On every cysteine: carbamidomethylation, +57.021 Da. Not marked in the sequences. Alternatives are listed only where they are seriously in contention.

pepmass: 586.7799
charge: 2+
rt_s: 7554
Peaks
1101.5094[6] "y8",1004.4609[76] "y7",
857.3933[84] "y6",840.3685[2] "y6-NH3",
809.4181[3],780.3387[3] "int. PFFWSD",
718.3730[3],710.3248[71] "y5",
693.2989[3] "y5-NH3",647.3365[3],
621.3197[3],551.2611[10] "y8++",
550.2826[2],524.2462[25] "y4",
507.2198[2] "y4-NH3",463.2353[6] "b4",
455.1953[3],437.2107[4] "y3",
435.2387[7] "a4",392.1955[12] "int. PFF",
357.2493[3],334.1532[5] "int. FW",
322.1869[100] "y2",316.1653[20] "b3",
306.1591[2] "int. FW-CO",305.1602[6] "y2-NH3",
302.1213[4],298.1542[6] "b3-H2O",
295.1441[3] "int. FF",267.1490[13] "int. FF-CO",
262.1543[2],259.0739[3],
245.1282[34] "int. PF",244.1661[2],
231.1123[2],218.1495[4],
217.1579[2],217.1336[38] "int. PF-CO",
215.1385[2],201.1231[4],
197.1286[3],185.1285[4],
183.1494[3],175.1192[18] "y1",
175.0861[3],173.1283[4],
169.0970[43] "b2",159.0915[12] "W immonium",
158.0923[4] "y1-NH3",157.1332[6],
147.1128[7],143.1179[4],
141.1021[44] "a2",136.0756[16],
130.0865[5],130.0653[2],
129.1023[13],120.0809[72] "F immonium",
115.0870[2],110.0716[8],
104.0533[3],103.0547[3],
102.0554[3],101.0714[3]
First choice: APFFWSDFR (prob. 99%)
Modifications: none; Chemical formula: C59H73N13O13; Bonds covered: 8 of 8; Species: Mus musculus; Measured neutral mass: 1171.545 Da; Residues the ladder does not order: none

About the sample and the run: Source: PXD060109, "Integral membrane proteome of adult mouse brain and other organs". Sample species: Mus musculus. Experimental condition: genotype: wild type; material: forebrain; extract: integral membrane fraction (carbonate-extracted); time: adult. Proteolysis: trypsin.